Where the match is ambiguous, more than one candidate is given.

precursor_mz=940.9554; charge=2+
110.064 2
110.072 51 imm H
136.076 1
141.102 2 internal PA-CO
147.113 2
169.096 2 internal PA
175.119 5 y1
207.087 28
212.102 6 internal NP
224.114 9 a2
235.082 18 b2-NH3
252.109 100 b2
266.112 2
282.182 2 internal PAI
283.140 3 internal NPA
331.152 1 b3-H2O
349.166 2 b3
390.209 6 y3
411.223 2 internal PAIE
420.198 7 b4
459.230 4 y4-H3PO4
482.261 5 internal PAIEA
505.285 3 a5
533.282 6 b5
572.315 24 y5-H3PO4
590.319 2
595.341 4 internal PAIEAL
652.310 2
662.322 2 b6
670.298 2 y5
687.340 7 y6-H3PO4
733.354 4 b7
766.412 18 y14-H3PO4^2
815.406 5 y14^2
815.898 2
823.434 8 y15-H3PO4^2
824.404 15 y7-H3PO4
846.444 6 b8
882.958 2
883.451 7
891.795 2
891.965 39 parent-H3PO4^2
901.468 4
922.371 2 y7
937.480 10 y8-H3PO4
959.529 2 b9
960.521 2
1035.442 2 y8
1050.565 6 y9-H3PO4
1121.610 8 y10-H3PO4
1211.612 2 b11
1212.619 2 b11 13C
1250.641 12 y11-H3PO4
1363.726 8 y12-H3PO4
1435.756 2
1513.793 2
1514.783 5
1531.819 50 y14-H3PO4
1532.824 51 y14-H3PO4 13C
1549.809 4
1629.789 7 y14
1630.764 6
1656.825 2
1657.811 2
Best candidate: HNPAIEALLHDLS[Phospho]SQR (95%)
Modified residues: phosphorylation on S13 | Chemical formula: C77H126N25O28P | Precursor mass error: +1.1 ppm | Cleavages seen: 11 of 15 | Protein: Extracellular serine/threonine protein kinase FAM20C (FAM20C, Q8IXL6)

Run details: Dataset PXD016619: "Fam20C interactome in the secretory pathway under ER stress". organism=Homo sapiens. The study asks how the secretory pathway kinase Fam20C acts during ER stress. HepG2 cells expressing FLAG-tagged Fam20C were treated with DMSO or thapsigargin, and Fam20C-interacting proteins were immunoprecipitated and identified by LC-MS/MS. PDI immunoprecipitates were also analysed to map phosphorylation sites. Conditions of this sample: strain: HepG2; material: cells; genotype: FLAG-tagged Fam20C overexpression; extract: anti-FLAG immunoprecipitation, in-gel digest. The protein sample was treated with trypsin for digestion. The spectra come from Q Exactive, and fragmentation was by HCD.